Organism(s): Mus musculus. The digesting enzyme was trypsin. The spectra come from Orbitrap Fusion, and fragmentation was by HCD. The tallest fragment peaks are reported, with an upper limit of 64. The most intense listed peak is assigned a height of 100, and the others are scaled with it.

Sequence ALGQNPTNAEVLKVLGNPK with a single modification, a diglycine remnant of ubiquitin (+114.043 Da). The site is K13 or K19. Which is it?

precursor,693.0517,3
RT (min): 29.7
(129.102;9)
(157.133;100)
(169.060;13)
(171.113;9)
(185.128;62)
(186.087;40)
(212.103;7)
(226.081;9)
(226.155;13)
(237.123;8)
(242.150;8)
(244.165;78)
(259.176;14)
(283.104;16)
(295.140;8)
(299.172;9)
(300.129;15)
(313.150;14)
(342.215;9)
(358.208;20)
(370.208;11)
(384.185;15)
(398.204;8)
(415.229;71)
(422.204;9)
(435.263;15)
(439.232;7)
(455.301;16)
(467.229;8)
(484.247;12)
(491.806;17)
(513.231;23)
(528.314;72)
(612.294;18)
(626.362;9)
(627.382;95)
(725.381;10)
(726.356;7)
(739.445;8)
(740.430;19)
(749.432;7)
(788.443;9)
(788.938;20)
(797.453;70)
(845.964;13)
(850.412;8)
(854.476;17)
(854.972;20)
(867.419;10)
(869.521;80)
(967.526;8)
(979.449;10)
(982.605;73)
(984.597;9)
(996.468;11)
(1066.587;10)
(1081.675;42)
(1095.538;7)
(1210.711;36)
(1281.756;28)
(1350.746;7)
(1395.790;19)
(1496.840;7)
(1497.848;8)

So it is K13: ALGQNPTNAEVLK(gg)VLGNPK. The observation of y2 at 244.165, y5 at 528.314 and y6 at 627.382 is consistent with K13 and inconsistent with K19.

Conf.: firm
Ion assignments:
  244.17 y2
  358.21 y3
  415.23 y4
  528.31 y5
  627.38 y6
  869.52 y7
  435.26 y7 2+
  982.61 y8
  491.81 y8 2+
  1081.68 y9
  1210.71 y10
  1281.76 y11
  1395.79 y12
  1496.84 y13
  797.45 y14 2+
  854.48 y15 2+
  185.13 b2
  242.15 b3
  370.21 b4
  484.25 b5
  996.47 b10
  1095.54 b11
  129.10 y1-H2O
  226.16 y2-H2O
  398.20 y4-NH3
  788.44 y14-H2O 2+
  788.94 y14-NH3 2+
  845.96 y15-NH3 2+
  467.23 b5-NH3
  850.41 b9-NH3
  979.45 b10-NH3
  157.13 a2
  342.22 a4
  171.11 internal-LG
  186.09 internal-GQ
  212.10 internal-NP
  295.14 internal-NPT-H2O
  299.17 internal-LGQ
  300.13 internal-GQN
  313.15 internal-NPT
  384.19 internal-PTNA
  455.30 internal-VLK(gg)
  513.23 internal-PTNAE
  612.29 internal-PTNAEV
  854.97 y15 2+ M+1
  1497.85 y13 M+1